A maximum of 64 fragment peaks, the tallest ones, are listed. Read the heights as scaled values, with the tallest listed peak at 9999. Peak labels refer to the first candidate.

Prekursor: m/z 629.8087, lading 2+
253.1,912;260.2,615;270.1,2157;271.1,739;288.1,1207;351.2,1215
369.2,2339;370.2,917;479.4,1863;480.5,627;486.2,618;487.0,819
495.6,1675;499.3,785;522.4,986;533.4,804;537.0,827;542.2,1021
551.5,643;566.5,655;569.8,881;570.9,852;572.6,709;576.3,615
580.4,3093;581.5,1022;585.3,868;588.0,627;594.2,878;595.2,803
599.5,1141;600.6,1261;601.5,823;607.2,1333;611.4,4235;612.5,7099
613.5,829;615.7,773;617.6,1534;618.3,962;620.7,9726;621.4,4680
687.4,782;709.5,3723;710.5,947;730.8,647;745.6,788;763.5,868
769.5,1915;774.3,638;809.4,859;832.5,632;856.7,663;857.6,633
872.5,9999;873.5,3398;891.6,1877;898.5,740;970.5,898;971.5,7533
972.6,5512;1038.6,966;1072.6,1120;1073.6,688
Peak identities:
- 351.2: y3 +FGK
- 479.4: y5 +GA
- 580.4: y6 +T
- 709.5: y7 +E
- 872.5: y8 +Y
- 971.5: y9 +V
- 1072.6: y10 +T
- 537.0: y10^2
- 288.1: b2 +WT
- 270.1: b2-H2O
- 369.2: b3-H2O
- 260.2: a2
- 522.4: a4
- 809.4: a7
- 620.7: p-H2O^2
- 480.5: y5 13C
- 581.5: y6 13C
- 710.5: y7 13C
- 873.5: y8 13C
- 972.6: y9 13C
- 1073.6: y10 13C
Plausible peptides:
* WTVYETGAFGK (99%)
Modified residues: none
Chemical formula: C60H83N13O17
Mass error: -0.1 ppm
Intensity explained: 53%
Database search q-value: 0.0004
Measured neutral mass: 1257.603 Da
Stretches of unproven order: G7-A8, F9-K11

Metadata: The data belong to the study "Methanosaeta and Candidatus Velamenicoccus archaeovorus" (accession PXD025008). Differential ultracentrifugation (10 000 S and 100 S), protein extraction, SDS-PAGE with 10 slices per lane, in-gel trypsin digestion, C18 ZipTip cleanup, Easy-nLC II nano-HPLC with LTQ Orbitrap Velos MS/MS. Experimental condition: run type: fraction series; organism: Methanosaeta and Candidatus Velamenicoccus archaeovorus (enrichment culture); material: cells; medium: methanogenic medium with limonene as carbon source; fraction: gel slice 01. The peptides result from digestion with trypsin. Precursors were fragmented using CID; instrument: LTQ Orbitrap Velos. Fragment m/z values are accurate only to about 0.5.